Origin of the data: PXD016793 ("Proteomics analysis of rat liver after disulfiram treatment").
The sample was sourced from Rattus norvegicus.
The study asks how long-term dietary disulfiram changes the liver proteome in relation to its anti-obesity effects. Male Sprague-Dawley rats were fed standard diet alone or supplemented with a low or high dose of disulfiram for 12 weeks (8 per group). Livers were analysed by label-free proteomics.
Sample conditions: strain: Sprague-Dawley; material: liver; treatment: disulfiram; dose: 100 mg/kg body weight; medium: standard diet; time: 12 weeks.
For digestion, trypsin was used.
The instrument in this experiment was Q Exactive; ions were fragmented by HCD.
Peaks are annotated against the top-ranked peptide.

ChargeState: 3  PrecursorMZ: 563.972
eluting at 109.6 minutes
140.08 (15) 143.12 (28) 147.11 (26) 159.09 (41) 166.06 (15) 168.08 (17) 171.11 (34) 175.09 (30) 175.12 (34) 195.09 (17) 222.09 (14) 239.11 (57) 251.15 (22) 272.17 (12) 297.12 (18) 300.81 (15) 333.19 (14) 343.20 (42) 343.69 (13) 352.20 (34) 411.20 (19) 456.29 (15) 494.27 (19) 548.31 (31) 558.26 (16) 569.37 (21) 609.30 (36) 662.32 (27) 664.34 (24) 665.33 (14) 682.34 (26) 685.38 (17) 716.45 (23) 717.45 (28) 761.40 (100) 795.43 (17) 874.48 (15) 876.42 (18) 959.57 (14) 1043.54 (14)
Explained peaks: 147.11 -> y1, 159.09 -> immonium W, 239.11 -> b2, 333.19 -> y2, 352.20 -> b3, 548.31 -> b5, 664.34 -> y5, 685.38 -> b6, 761.40 -> y6, 874.48 -> y7
Top hit: THLPVHMLPPSFWK (0.99)
Modifications: none
Calculated monoisotopic mass: 1688.8861 Da
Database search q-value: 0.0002
Stretches of unproven order: T1-H2, P4-V5, P10-F12